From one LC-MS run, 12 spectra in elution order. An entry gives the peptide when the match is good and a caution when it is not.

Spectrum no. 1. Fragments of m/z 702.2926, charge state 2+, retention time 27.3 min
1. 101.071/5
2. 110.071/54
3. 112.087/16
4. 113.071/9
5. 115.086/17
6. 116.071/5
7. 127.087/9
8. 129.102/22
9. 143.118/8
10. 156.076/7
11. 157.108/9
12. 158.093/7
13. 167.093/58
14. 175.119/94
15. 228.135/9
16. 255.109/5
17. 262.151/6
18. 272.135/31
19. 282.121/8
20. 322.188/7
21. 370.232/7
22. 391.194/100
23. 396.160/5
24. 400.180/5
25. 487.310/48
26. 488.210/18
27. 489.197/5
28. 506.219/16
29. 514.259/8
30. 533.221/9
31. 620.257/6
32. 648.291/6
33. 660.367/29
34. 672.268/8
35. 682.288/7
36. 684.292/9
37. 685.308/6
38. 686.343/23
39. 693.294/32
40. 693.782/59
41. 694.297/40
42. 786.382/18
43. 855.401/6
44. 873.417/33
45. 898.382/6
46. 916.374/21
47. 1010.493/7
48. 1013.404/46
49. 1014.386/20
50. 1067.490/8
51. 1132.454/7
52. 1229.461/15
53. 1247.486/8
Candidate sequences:
1) RDSEGHSEDSER [0.99]
Mods: none
Protein: Filaggrin (FLG, P20930)
Specificity: one end was not made by the enzyme
Marked peaks: 175.12: y1 | 391.19: y3 | 506.22: y4 | 916.37: y8 | 1132.45: y10 | 1247.49: y11 | 272.14: b2 | 488.21: b4 | 682.29: b6 | 898.38: b8 | 1013.40: b9 | 1229.46: b11 | 157.11: y1-H2O | 158.09: y1-NH3 | 489.20: y4-NH3 | 255.11: b2-NH3 | 693.29: precursor-H2O 2+ | 693.78: precursor-NH3 2+ | 282.12: int. GHS | 110.07: imm. H | 112.09: imm. R-NH3

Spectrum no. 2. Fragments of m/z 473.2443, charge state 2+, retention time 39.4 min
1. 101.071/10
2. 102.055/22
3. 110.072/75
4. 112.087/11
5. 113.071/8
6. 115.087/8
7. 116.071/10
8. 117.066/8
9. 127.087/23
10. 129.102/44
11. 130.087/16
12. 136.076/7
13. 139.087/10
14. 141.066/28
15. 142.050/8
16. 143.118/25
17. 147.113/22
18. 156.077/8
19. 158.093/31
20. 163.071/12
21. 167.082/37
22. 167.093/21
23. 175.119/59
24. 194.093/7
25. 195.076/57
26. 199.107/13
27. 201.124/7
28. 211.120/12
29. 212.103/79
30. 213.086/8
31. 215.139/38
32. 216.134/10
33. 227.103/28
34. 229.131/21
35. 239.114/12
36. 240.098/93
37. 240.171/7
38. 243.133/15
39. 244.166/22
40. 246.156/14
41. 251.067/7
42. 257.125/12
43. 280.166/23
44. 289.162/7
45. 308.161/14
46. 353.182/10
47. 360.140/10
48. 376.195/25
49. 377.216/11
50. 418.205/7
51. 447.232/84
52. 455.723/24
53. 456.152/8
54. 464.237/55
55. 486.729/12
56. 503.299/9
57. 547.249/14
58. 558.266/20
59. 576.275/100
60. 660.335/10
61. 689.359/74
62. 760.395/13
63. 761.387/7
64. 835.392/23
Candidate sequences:
1) (+57.02)-QALEASNR [0.75]
Marked peaks: 175.12: y1 | 289.16: y2 | 376.20: y3 | 447.23: y4 | 576.28: y5 | 689.36: y6 | 760.40: y7 | 257.13: b2 | 558.27: y5-H2O | 239.11: b2-H2O | 240.10: b2-NH3 | 353.18: b3-NH3 | 158.09: a1 | 229.13: a2 | 464.24: precursor-H2O 2+ | 215.14: int. LE-CO | 243.13: int. LE | 101.07: imm. Q | 102.06: imm. E | 112.09: imm. R-NH3

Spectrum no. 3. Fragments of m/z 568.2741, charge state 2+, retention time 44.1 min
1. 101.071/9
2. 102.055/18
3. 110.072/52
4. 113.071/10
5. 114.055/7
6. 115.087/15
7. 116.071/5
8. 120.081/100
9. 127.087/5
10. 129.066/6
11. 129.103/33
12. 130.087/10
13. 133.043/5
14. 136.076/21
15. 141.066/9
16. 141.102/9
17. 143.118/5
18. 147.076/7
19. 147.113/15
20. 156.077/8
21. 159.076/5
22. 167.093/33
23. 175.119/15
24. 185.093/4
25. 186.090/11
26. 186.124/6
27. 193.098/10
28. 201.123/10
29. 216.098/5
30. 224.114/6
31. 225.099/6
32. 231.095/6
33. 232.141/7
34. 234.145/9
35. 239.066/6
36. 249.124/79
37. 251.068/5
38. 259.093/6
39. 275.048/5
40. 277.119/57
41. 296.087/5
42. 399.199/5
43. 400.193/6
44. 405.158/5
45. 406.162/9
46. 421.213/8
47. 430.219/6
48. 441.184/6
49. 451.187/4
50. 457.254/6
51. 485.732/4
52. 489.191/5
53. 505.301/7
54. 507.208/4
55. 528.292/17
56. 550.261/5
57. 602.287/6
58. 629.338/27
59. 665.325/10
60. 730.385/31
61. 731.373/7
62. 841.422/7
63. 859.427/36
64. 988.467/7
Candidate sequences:
1) FEETTAD(-18.01)GRK [0.85]
Mods: dehydration on D7
Protein: Fatty acid-binding protein 5 (FABP5, Q01469)
Residues: 73-82
Marked peaks: 147.11: y1 | 457.25: y4 | 528.29: y5 | 629.34: y6 | 730.39: y7 | 859.43: y8 | 430.22: y8 2+ | 988.47: y9 | 277.12: b2 | 406.16: b3 | 507.21: b4 | 129.10: y1-H2O | 130.09: y1-NH3 | 841.42: y8-H2O | 421.21: y8-H2O 2+ | 485.73: y9-H2O 2+ | 249.12: a2 | 259.09: int. EE | 102.06: imm. E | 120.08: imm. F

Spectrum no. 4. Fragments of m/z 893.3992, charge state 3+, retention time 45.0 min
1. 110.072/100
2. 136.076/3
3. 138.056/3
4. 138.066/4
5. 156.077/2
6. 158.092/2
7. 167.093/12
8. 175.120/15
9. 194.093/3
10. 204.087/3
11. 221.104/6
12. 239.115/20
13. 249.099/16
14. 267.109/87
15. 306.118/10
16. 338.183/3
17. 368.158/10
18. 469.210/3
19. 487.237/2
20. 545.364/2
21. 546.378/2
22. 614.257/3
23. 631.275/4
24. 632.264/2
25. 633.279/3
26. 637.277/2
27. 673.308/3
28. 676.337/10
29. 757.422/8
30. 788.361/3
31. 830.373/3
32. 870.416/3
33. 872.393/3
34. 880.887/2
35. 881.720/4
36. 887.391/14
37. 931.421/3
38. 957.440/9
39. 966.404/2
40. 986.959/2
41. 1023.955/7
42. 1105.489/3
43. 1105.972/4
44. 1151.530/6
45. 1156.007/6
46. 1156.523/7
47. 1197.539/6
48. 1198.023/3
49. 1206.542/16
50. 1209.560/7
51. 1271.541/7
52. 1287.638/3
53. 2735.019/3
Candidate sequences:
1) HETTYGQTGEATGH(+57.02)GHSGHGQSTQR [0.45]
2) HETTYGQTGEATGHGH(+57.02)SGHGQSTQR [0.15]
3) HETTYGQTGE(+57.02)ATGHGHSGHGQSTQR [0.10]
Too few site-determining ions to place the modification firmly.
Marked peaks under the best match: 175.12: y1 | 676.34: y6 | 870.42: y8 | 957.44: y9 | 1151.53: y11 | 673.31: y12 2+ | 880.89: y17 2+ | 931.42: y18 2+ | 1023.96: y20 2+ | 1105.49: y21 2+ | 1156.01: y22 2+ | 1206.54: y23 2+ | 267.11: b2 | 368.16: b3 | 469.21: b4 | 632.26: b5 | 158.09: y1-NH3 | 872.39: y17-NH3 2+ | 1197.54: y23-H2O 2+ | 1198.02: y23-NH3 2+ | 249.10: b2-H2O | 614.26: b5-H2O | 239.12: a2 | 887.39: precursor-H2O 3+ | 110.07: imm. H | 136.08: imm. Y

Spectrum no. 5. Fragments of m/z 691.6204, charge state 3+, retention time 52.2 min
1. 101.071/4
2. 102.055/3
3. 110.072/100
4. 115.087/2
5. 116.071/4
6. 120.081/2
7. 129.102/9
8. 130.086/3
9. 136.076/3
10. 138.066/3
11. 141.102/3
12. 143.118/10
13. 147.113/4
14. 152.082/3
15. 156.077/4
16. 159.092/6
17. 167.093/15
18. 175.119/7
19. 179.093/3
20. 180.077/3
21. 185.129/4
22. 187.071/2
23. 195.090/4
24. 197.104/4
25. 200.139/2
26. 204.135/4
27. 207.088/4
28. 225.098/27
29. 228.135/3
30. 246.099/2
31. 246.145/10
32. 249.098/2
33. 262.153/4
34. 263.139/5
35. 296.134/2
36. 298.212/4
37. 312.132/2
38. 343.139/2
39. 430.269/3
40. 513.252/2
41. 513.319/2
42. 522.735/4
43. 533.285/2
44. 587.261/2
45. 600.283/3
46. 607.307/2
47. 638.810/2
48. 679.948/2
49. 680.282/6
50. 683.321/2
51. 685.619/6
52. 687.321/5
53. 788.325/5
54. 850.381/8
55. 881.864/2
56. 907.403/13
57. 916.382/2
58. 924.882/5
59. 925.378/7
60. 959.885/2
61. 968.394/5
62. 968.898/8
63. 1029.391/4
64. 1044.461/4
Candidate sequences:
1) HSSWSEGEEHGYSSGH(+57.02)SR [0.75]
Marked peaks: 175.12: y1 | 262.15: y2 | 513.25: y4 | 600.28: y5 | 687.32: y6 | 850.38: y7 | 907.40: y8 | 1044.46: y9 | 522.74: y9 2+ | 587.26: y10 2+ | 680.28: y12 2+ | 788.33: y14 2+ | 924.88: y16 2+ | 968.39: y17 2+ | 225.10: b2 | 312.13: b3 | 1029.39: b9 | 959.89: y17-NH3 2+ | 207.09: b2-H2O | 197.10: a2 | 685.62: precursor-H2O 3+ | 167.09: int. HG-CO | 187.07: int. EG | 195.09: int. HG | 102.06: imm. E | 110.07: imm. H | 136.08: imm. Y | 159.09: imm. W | 925.38: y16 2+ M+1 | 968.90: y17 2+ M+1

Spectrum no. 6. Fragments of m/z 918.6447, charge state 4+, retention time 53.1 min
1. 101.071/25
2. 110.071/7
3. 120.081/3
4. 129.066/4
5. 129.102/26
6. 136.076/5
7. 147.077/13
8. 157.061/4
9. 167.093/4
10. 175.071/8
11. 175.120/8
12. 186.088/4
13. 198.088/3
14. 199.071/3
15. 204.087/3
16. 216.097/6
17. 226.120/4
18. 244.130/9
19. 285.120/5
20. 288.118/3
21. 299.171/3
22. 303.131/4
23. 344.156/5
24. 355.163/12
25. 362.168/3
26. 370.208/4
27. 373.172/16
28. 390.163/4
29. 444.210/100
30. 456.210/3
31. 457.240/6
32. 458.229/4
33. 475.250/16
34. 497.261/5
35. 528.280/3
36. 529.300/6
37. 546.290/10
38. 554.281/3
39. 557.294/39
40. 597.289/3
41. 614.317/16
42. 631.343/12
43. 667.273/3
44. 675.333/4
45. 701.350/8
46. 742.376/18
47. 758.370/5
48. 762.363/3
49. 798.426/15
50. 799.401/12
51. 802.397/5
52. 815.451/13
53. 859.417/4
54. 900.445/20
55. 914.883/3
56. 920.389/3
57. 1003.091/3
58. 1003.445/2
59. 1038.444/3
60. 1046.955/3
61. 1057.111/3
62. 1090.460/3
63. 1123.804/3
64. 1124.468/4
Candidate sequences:
1) SSQSNYGQHGSGSSQSSGYGQHGSSSGQTTGFGQH(+57.02)R [0.35]
Marked peaks: 175.12: y1 | 497.26: y3 | 554.28: y4 | 701.35: y5 | 758.37: y6 | 859.42: y7 | 1003.45: y19 2+ | 1046.96: y20 2+ | 1123.80: y33 3+ | 175.07: b2 | 303.13: b3 | 390.16: b4 | 667.27: b6 | 1038.44: y20-NH3 2+ | 157.06: b2-H2O | 285.12: b3-H2O | 1124.47: b23-H2O 2+ | 147.08: a2 | 362.17: a4 | 101.07: imm. Q | 110.07: imm. H | 120.08: imm. F | 136.08: imm. Y

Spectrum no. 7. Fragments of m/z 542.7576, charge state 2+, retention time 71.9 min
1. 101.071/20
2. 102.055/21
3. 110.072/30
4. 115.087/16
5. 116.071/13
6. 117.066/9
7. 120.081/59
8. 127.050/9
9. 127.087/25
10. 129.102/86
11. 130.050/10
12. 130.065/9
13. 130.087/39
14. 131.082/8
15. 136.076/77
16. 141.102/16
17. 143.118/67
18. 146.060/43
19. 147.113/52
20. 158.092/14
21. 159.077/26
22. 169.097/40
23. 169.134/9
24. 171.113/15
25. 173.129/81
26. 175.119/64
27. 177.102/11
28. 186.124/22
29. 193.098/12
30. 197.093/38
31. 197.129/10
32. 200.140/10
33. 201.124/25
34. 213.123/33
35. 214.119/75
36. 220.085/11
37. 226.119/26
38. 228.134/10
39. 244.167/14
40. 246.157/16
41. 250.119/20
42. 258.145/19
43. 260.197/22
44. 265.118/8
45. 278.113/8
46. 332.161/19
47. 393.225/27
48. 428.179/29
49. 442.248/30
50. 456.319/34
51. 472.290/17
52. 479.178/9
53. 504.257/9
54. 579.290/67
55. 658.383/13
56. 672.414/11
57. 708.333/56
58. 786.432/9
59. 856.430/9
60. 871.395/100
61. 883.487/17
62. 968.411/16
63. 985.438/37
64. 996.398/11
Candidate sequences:
1) VNYEE(+57.02)FAR [0.70]
Marked peaks: 175.12: y1 | 246.16: y2 | 393.23: y3 | 579.29: y4 | 708.33: y5 | 871.40: y6 | 985.44: y7 | 214.12: b2 | 158.09: y1-NH3 | 968.41: y7-NH3 | 197.09: b2-NH3 | 186.12: a2 | 479.18: int. YEE(+57.02) | 102.06: imm. E | 120.08: imm. F | 136.08: imm. Y

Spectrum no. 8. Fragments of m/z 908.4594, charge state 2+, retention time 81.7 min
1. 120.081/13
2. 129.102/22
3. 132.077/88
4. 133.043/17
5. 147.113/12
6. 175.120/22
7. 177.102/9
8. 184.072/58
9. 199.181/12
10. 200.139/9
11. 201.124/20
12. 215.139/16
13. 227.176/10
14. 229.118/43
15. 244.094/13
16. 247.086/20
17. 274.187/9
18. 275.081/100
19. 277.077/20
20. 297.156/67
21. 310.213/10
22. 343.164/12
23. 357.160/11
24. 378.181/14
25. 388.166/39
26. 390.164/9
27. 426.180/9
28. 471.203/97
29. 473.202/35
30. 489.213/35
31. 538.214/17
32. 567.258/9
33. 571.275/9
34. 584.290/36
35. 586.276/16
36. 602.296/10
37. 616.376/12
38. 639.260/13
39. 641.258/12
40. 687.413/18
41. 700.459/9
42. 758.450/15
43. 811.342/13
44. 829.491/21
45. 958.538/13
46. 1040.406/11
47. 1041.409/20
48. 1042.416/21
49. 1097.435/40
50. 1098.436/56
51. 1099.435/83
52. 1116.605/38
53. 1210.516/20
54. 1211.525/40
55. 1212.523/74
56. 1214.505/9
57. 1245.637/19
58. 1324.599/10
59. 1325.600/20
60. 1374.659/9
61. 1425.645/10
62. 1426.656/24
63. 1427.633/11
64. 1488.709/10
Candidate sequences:
1) VEVNEEGTEAAAATAVVR [0.99]
Mods: none
Protein: Serpin B8 (SERPINB8, P50452)
Residues: 319-336
Specificity: one end was not made by the enzyme
Marked peaks: 175.12: y1 | 274.19: y2 | 616.38: y6 | 687.41: y7 | 758.45: y8 | 829.49: y9 | 958.54: y10 | 1116.61: y12 | 1245.64: y13 | 1374.66: y14 | 1488.71: y15 | 229.12: b2 | 571.28: b5 | 1425.65: b15-H2O | 1426.66: b15-NH3 | 201.12: a2

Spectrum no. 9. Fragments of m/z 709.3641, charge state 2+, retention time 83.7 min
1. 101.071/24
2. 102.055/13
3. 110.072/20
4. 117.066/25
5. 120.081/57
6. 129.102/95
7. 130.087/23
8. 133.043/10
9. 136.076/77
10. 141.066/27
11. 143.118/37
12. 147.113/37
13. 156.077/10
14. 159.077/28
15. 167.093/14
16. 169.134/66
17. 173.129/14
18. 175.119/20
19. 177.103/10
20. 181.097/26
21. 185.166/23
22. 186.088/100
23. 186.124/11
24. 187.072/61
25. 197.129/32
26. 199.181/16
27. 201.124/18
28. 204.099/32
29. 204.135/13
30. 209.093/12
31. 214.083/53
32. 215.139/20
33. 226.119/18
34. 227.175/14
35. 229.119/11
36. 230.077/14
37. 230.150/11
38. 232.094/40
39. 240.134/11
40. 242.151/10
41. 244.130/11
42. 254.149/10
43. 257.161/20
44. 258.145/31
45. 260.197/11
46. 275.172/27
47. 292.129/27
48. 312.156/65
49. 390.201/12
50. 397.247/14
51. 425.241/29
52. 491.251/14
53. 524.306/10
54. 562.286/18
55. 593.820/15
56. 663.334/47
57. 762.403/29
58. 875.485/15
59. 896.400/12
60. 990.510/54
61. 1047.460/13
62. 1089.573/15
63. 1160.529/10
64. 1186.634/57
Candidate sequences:
1) (+57.02)-SSPVDLVTATDQK [0.70]
Marked peaks: 147.11: y1 | 275.17: y2 | 390.20: y3 | 491.25: y4 | 562.29: y5 | 663.33: y6 | 762.40: y7 | 875.49: y8 | 990.51: y9 | 1089.57: y10 | 1186.63: y11 | 593.82: y11 2+ | 232.09: b2 | 129.10: y1-H2O | 130.09: y1-NH3 | 257.16: y2-H2O | 258.15: y2-NH3 | 214.08: b2-H2O | 117.07: a1 | 204.10: a2 | 312.16: int. PVD | 425.24: int. PVDL | 524.31: int. PVDLV | 101.07: imm. Q

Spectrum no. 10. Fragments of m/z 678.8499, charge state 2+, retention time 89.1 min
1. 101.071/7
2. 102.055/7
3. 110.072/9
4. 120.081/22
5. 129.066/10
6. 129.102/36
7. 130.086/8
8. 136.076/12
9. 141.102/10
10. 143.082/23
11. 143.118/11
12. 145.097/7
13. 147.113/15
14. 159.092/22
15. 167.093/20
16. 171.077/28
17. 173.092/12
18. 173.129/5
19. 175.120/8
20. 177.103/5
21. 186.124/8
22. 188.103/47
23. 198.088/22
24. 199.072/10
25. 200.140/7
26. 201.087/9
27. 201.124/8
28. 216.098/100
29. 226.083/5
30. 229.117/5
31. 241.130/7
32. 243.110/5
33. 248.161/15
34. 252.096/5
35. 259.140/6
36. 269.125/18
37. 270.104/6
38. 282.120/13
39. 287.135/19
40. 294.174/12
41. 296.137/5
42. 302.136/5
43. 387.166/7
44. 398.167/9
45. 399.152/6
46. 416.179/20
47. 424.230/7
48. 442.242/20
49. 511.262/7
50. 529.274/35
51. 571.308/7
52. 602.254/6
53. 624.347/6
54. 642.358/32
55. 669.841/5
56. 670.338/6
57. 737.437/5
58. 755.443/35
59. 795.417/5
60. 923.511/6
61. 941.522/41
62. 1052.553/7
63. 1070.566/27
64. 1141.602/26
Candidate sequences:
1) NTAEWLLSH(+57.02)TK [0.90]
Mods: carbamidomethylation on H9
Protein: Purine nucleoside phosphorylase (PNP, P00491)
Residues: 12-22
Marked peaks: 147.11: y1 | 248.16: y2 | 442.24: y3 | 529.27: y4 | 642.36: y5 | 755.44: y6 | 941.52: y7 | 1070.57: y8 | 1141.60: y9 | 571.31: y9 2+ | 216.10: b2 | 287.14: b3 | 416.18: b4 | 602.25: b5 | 129.10: y1-H2O | 130.09: y1-NH3 | 424.23: y3-H2O | 511.26: y4-H2O | 624.35: y5-H2O | 737.44: y6-H2O | 923.51: y7-H2O | 1052.55: y8-H2O | 198.09: b2-H2O | 199.07: b2-NH3 | 269.13: b3-H2O | 398.17: b4-H2O | 399.15: b4-NH3 | 188.10: a2 | 259.14: a3 | 669.84: precursor-H2O 2+ | 670.34: precursor-NH3 2+ | 145.10: int. TA-CO | 173.09: int. TA | 173.13: int. LS-CO | 201.09: int. AE | 201.12: int. LS | 282.12: int. SH(+57.02) | 296.14: int. H(+57.02)T | 302.14: int. TAE | 387.17: int. AEW | 102.06: imm. E | 110.07: imm. H | 159.09: imm. W

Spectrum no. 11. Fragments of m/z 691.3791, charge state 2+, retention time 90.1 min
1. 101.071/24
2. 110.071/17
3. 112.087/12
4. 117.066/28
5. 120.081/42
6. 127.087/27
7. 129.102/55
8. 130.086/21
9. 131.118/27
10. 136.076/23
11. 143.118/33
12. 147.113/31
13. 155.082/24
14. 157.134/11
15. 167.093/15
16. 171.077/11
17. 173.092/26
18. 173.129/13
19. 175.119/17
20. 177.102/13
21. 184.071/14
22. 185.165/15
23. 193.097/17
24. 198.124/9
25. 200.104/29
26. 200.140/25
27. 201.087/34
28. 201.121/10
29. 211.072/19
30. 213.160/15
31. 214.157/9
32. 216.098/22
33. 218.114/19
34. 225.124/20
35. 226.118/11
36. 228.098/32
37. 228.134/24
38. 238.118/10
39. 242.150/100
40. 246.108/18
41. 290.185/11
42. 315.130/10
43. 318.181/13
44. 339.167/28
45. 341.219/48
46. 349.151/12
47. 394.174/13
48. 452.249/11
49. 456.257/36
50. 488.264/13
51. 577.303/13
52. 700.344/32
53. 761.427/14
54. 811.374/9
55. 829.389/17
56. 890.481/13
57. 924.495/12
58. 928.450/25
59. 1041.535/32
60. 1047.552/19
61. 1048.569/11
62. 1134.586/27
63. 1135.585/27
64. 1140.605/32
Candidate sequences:
1) IQVLVEPDH(+57.02)FK [0.75]
Marked peaks: 147.11: y1 | 488.26: y3 | 700.34: y5 | 829.39: y6 | 928.45: y7 | 1041.54: y8 | 1140.61: y9 | 242.15: b2 | 341.22: b3 | 129.10: y1-H2O | 130.09: y1-NH3 | 811.37: y6-H2O | 225.12: b2-NH3 | 214.16: a2 | 101.07: imm. Q | 110.07: imm. H | 120.08: imm. F

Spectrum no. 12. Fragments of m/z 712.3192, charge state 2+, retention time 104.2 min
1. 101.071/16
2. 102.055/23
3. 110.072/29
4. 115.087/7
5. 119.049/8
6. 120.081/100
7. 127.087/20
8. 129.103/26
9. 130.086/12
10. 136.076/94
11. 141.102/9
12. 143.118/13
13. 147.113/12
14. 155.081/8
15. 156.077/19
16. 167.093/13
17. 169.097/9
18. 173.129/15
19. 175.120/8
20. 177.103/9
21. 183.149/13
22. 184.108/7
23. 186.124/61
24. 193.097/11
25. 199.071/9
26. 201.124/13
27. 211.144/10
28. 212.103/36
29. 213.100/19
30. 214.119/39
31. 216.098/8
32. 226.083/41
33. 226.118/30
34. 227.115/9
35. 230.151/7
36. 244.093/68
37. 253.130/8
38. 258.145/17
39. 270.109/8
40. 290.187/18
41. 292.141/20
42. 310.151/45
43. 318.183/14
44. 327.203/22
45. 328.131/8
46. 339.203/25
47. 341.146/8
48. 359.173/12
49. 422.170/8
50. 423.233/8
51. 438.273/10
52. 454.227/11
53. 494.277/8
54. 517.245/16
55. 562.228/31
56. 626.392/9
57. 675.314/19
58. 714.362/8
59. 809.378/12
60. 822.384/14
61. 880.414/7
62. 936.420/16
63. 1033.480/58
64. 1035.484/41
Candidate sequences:
1) ENFPNFLS(-18.01)AC(+57.02)DK [0.65]
2) ENFPNFLSAC(+57.02)D(-18.01)K [0.25]
Too few site-determining ions to place the modification firmly.
Marked peaks under the best match: 147.11: y1 | 422.17: y3 | 562.23: y5 | 675.31: y6 | 822.38: y7 | 936.42: y8 | 1033.48: y9 | 517.25: y9 2+ | 244.09: b2 | 129.10: y1-H2O | 130.09: y1-NH3 | 226.08: b2-H2O | 102.06: a1 | 216.10: a2 | 359.17: int. NFP | 120.08: imm. F

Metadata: Origin (species): Homo sapiens. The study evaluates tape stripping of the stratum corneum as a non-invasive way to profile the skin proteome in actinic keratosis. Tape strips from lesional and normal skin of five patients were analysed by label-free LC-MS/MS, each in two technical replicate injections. Experimental condition: material: skin stratum corneum (tape strip); clinical group: actinic keratosis lesion. The peptides result from digestion with trypsin. The measurements used Q Exactive as the mass spectrometer and HCD for fragmentation.